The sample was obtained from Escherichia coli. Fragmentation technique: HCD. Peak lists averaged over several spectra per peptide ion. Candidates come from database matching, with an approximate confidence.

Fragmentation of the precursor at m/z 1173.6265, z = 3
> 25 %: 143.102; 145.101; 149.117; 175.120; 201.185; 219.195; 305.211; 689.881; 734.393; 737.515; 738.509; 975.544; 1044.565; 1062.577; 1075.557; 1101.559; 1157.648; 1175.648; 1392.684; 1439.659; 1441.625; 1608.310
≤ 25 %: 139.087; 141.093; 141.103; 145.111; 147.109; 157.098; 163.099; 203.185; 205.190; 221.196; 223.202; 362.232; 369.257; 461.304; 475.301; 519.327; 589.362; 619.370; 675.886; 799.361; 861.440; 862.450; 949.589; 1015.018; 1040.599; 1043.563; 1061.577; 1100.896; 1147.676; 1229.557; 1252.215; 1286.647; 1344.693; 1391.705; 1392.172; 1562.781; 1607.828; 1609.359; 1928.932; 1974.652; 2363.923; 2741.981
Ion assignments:
ion	m/z
y1	175.120
y6	799.361
y12	1439.659
y14	1928.932
y21²⁺	1391.705
b1	737.515
b1²⁺	369.257
b3	949.589
b3²⁺	475.301
b6²⁺	689.881
b10²⁺	1040.599
y16-NH3²⁺	1062.577
b14-NH3²⁺	1252.215
b20-NH3²⁺	1607.828
intact tag	305.211
b1 iso1	738.509
b20-NH3²⁺ iso1	1608.310
Plausible peptides:
- [iTRAQ8plex]-K[iTRAQ8plex]PDNWEIVGK[iTRAQ8plex]PQSQEAYGC[Carbamidomethyl]MLR (90%)
Modified residues: an iTRAQ 8-plex tag on the N-terminus, an iTRAQ 8-plex tag on K1, an iTRAQ 8-plex tag on K10 and carbamidomethylation on C19
Theoretical neutral mass: 3517.8578 Da
Bond coverage: 7 of 21
Protein: Glutamate/aspartate import solute-binding protein (gltI, P37902)
Organism: Escherichia coli